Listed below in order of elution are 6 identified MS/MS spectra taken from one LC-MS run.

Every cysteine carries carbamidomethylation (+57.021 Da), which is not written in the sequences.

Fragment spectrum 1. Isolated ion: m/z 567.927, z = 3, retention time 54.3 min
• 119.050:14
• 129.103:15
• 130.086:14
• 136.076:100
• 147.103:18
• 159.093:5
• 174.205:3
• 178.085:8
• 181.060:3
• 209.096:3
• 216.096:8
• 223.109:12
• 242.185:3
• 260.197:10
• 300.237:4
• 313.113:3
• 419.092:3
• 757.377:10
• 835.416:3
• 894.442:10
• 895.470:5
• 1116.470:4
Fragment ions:
m/z 260.197: y2
m/z 757.377: y6
m/z 894.442: y7
m/z 1116.470: b9
m/z 129.103: y1-H2O
m/z 130.086: y1-NH3
m/z 242.185: y2-H2O
m/z 223.109: a2
m/z 216.096: internal-SQ
m/z 136.076: Y immonium
m/z 159.093: W immonium
Ranked matches: {"YSQNEWHGNYYLK": "90%"}
Share of listed intensity explained: 74%
Observed mass: 1700.759 Da

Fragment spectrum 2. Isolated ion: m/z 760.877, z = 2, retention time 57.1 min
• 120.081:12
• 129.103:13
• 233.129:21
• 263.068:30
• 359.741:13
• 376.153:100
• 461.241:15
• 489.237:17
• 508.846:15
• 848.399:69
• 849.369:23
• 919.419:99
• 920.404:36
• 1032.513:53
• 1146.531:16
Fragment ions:
m/z 848.399: y8
m/z 919.419: y9
m/z 1032.513: y10
m/z 376.153: b3
m/z 489.237: b4
m/z 1146.531: b11
m/z 461.241: a4
m/z 263.068: internal-DM[Oxidation]
Ranked matches: {"IDM[Oxidation]IIAGMSPTAER": "90%"}
Share of listed intensity explained: 75%
Observed mass: 1519.739 Da

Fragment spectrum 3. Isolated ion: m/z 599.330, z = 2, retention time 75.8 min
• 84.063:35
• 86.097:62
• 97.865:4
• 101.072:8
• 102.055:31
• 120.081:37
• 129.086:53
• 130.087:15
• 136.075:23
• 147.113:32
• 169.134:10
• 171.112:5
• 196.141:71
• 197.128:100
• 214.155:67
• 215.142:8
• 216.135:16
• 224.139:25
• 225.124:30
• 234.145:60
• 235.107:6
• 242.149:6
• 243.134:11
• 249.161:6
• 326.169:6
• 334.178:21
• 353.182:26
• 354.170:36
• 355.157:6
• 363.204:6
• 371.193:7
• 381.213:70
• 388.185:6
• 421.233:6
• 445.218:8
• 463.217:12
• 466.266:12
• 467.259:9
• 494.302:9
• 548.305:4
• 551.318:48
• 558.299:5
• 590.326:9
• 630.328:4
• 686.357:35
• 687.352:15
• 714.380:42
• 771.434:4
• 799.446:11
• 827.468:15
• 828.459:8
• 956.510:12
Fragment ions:
m/z 147.113: y1
m/z 234.145: y2
m/z 381.213: y3
m/z 494.302: y4
m/z 551.318: y5
m/z 714.380: y6
m/z 827.468: y7
m/z 956.510: y8
m/z 242.149: b2
m/z 371.193: b3
m/z 130.087: y1-NH3
m/z 216.135: y2-H2O
m/z 363.204: y3-H2O
m/z 224.139: b2-H2O
m/z 225.124: b2-NH3
m/z 353.182: b3-H2O
m/z 354.170: b3-NH3
m/z 466.266: b4-H2O
m/z 686.357: b6-H2O
m/z 101.072: a1
m/z 214.155: a2
m/z 590.326: prec-H2O++
m/z 171.112: internal-GI
m/z 235.107: internal-FS
m/z 243.134: internal-IE
m/z 334.178: internal-LYG
m/z 463.217: internal-ELYG
m/z 86.097: L/I immonium
m/z 102.055: E immonium
m/z 120.081: F immonium
m/z 136.075: Y immonium
Ranked matches: {"QIELYGIFSK": "99%"}
Share of listed intensity explained: 68%
Observed mass: 1196.645 Da

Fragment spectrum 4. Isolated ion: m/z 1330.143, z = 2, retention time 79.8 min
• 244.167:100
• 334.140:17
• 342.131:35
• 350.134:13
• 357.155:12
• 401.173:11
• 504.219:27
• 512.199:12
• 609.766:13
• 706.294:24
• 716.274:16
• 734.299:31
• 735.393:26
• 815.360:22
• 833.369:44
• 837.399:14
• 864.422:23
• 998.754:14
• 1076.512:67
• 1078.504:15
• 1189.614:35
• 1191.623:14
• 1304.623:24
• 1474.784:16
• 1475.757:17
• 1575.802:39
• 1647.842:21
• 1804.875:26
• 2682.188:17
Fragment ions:
m/z 244.167: y2
m/z 735.393: y7
m/z 864.422: y8
m/z 1076.512: y10
m/z 1189.614: y11
m/z 1304.623: y12
m/z 1575.802: y15
m/z 1804.875: y18
m/z 350.134: internal-GEY
Ranked matches: {"STFGEYGLGTATGIDLPDESTGFVPK": "90%"}
Share of listed intensity explained: 47%
Observed mass: 2658.271 Da

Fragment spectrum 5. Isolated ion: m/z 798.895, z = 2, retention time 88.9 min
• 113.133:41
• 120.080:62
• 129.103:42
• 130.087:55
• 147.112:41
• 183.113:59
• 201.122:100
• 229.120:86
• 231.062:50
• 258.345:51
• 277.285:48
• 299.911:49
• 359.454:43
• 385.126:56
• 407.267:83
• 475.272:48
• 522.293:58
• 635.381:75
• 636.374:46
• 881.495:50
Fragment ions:
m/z 147.112: y1
m/z 407.267: y3
m/z 522.293: y4
m/z 635.381: y5
m/z 229.120: b2
m/z 129.103: y1-H2O
m/z 130.087: y1-NH3
m/z 201.122: a2
m/z 231.062: internal-DD
m/z 120.080: F immonium
Ranked matches: {"IDDDEQFVLDFLK": "90%"}
Share of listed intensity explained: 57%
Observed mass: 1595.775 Da

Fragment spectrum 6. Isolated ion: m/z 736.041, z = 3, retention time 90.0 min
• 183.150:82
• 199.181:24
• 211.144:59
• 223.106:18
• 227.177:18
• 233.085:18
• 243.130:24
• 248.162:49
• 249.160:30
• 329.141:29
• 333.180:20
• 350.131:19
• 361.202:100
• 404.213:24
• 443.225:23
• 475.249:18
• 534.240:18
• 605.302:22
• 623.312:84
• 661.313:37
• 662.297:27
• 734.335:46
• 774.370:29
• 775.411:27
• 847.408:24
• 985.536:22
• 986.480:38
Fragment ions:
m/z 248.162: y2
m/z 623.312: y6
m/z 986.480: y9
m/z 329.141: b4
m/z 605.302: b6
m/z 734.335: b7
m/z 847.408: b8
m/z 350.131: internal-ADY
Ranked matches: {"AAADYLEIPLYSYLGGFNTK": "90%"}
Share of listed intensity explained: 33%
Observed mass: 2205.101 Da

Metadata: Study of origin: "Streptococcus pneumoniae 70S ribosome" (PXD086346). Organism: Streptococcus pneumoniae TIGR4. Sample details: strain: TIGR4; material: purified 70S ribosome; genotype: wild type; extract: in-gel trypsin digest, three gel slices. Proteins were subjected to digestion with trypsin. The peptides were measured on Q Exactive HF.